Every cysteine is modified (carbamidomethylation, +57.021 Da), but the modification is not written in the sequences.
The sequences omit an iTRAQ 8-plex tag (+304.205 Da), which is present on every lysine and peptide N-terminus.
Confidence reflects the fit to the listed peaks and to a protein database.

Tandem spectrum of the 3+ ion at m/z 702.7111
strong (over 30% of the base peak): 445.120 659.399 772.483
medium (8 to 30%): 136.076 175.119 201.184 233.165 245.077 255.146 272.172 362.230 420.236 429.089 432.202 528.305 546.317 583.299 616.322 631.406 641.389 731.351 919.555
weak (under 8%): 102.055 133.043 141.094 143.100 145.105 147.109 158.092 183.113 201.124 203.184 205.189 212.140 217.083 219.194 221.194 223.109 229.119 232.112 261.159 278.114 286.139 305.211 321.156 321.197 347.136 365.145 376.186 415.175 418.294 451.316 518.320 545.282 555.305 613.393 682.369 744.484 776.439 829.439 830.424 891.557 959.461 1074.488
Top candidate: GPSLLFLDEVDALCPR
Match probability: 99%
Modified residues: only the fixed ones
Formula: C87[13C]7H152N23[15N]O28S
Monoisotopic mass: 2105.1134 Da
Explained intensity: 58%
Protein match: ATPase family gene 2 protein homolog B (Afg2b, D4A2B7)
Precursor neutral mass: 2105.111 Da
Stretches of unproven order: P2-S3
Explained peaks: 175.12 [y1] | 272.17 [y2] | 432.20 [y3] | 545.28 [y4] | 616.32 [y5] | 731.35 [y6] | 830.42 [y7] | 959.46 [y8] | 1074.49 [y9] | 362.23 [b1] | 546.32 [b3] | 659.40 [b4] | 772.48 [b5] | 919.56 [b6] | 158.09 [y1-17] | 255.15 [y2-17] | 415.18 [y3-17] | 528.31 [b3-18] | 641.39 [b4-18] | 518.32 [a3] | 631.41 [a4] | 744.48 [a5] | 891.56 [a6] | 183.11 [int(SL-18)] | 201.12 [int(SL)] | 217.08 [int(DE-28)] | 229.12 [int(LD)] | 233.17 [int(LF-28)] | 245.08 [int(DE)] | 261.16 [int(LF)] | 286.14 [int(VDA)] | 376.19 [int(FLD)] | 102.06 [Imm-E] | 133.04 [Imm-C(cam)] | 305.21 [whole tag]

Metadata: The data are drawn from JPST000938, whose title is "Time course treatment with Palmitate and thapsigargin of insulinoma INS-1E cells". Organism(s): Rattus rattus. Conditions of this sample: material: INS-1E insulinoma cells; strain: INS-1E. For digestion, trypsin was used. Spectra from LTQ Orbitrap Velos, fragmentation method HCD.